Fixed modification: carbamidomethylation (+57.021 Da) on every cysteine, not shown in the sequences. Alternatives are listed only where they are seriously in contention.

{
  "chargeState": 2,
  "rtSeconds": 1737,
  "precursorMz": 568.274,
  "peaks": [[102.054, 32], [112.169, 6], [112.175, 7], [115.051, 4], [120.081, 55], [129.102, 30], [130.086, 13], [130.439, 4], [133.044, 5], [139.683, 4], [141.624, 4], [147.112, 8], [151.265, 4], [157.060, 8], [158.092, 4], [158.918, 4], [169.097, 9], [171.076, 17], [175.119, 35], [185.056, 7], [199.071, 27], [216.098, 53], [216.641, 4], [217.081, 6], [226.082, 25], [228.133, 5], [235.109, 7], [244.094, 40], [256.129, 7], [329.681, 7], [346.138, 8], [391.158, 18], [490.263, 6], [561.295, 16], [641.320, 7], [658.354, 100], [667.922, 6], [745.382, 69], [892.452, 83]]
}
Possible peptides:
1. NEFSPAVSER - very strong
PTMs: none; Calculated monoisotopic mass: 1134.5306 Da; Intensity explained: 80%; Backbone bonds with an ion: 6 of 9
Labelled peaks: [(175.119, "y1"), (490.263, "y4"), (561.295, "y5"), (658.354, "y6"), (329.681, "y6++"), (745.382, "y7"), (892.452, "y8"), (244.094, "b2"), (391.158, "b3"), (158.092, "y1-NH3"), (641.320, "y6-NH3"), (226.082, "b2-H2O"), (216.098, "a2"), (169.097, "int. PA"), (199.071, "int. SE-H2O"), (217.081, "int. SE"), (235.109, "int. FS"), (256.129, "int. SPA"), (102.054, "Imm-E"), (120.081, "Imm-F")]

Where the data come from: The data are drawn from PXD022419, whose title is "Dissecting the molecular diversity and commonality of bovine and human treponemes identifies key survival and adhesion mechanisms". Comparative genomics of bovine digital dermatitis treponemes, human treponemes and a bovine gastrointestinal treponeme, supported by shotgun proteomics of the sequenced strains grown in routine culture. Proteomes were used to confirm expression of genes unique to bovine strains, such as the phosphate utilisation cluster and the mannuronic acid sugar pathway. Recorded for this sample: organism: Treponema pedis; material: cell pellet. The protease used was trypsin. Acquisition instrument: Q Exactive.